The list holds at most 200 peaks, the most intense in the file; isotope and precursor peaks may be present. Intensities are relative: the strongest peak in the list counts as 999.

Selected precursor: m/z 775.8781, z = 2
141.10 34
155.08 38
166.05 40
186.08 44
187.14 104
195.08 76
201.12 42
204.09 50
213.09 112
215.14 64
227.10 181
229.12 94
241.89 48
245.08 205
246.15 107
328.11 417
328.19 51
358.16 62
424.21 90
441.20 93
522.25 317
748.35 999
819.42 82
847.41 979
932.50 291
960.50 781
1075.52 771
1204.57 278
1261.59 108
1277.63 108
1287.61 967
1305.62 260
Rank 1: RYMAPEVLDETIN
P(correct): 0.99
PTMs: none
Chemical formula: C67H107N17O23S
Monoisotopic mass: 1549.7446 Da
From protein: Activin receptor type-1B (Acvr1b, Q61271)
Position in protein: 379-391
Order not shown by the fragments: R1-A4, P5-E6, I12-N13
Labelled peaks: 187.14 int. TI-28, 215.14 int. TI, 227.10 int. PE, 229.12 y2-17, 245.08 int. DE, 246.15 y2, 328.19 int. VLD, 358.16 int. LDE, 424.21 b7(2+), 522.25 b4, 748.35 b6, 819.42 a7, 847.41 b7, 932.50 a8, 960.50 b8, 1075.52 b9, 1204.57 b10, 1277.63 a11, 1287.61 b11-18, 1305.62 b11

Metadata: No enzymatic digestion preceded the measurement of these peptides. Spectrometer: Q Exactive.